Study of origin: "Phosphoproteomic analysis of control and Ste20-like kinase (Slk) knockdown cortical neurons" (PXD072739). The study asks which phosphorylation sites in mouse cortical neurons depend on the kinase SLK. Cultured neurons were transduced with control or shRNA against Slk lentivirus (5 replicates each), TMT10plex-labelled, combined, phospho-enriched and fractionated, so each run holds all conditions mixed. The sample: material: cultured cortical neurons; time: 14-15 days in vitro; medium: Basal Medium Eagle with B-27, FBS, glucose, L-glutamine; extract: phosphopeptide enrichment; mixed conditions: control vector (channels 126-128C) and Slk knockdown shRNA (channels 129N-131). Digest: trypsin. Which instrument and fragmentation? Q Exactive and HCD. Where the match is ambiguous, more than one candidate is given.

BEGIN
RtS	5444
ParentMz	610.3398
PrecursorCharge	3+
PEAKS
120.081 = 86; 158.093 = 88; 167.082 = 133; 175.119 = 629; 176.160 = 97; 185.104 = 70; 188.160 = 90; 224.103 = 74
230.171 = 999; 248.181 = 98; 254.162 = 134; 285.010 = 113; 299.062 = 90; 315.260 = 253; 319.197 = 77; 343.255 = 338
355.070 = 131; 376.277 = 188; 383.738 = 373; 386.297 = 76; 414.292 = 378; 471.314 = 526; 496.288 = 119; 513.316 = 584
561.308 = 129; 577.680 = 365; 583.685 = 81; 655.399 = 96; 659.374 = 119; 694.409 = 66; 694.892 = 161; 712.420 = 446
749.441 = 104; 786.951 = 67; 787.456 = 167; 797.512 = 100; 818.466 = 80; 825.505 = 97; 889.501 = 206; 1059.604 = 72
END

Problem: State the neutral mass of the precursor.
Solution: Result 1827.998 Da; calc: (m/z − 1.00728) × 3.

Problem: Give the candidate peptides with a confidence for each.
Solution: [TMT6plex]-LAGPSGLAS[Phospho]PRPLQR, confident

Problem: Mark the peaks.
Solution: {"158.093": "y1-NH3", "175.119": "y1", "230.171": "tag ion", "254.162": "internal-PR", "315.260": "a1", "343.255": "b1", "383.738": "y6++", "386.297": "a2", "414.292": "b2", "471.314": "b3", "496.288": "y4-NH3", "513.316": "y4", "577.680": "parent-H3PO4+++", "655.399": "b5", "659.374": "y13-H3PO4++", "694.409": "b6-H2O", "694.892": "y14-H3PO4++", "712.420": "b6", "749.441": "y6-NH3", "797.512": "a7", "825.505": "b7"}